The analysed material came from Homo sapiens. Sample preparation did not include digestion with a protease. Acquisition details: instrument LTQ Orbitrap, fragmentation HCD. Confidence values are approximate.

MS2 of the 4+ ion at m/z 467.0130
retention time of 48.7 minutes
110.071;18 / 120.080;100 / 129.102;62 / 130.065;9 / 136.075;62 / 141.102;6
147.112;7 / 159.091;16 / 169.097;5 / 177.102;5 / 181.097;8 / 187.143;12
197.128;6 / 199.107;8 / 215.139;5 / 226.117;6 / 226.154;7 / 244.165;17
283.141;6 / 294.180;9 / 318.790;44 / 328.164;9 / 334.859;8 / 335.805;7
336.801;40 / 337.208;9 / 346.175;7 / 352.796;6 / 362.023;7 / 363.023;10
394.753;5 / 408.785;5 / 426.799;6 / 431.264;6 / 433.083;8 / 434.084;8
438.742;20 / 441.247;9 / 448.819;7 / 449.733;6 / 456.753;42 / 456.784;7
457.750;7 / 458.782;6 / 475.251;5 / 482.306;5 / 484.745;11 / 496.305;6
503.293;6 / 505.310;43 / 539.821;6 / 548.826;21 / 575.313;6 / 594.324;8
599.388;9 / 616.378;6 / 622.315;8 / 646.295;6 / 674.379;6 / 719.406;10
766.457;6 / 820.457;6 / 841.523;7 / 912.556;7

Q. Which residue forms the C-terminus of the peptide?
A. K (lysine).

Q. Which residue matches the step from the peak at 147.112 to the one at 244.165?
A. The step is 97.053; proline (P) has residue mass 97.053 and matches it.

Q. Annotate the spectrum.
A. 120.080 immonium F | 129.102 y1-H2O | 136.075 immonium Y | 505.310 y9++ | 548.826 y10++ | 244.165 y2 | 328.164 b3-H2O | 337.208 y9+++ | 441.247 b4-H2O | 599.388 y5 | 622.315 b5 | 594.324 a5 | 226.154 y2-H2O | 841.523 y7 | 346.175 b3 | 147.112 y1 | 456.784 y8++ | 912.556 y8 | 283.141 int(PAN) | 539.821 y10-H2O++ | 475.251 int(PTIY)

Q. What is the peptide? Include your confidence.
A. FPTIYFSPANKKLNPK
P(correct): 99%
Close rivals: none

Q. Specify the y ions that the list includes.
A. y1, y2, y5, y7, y8, y9 and y10.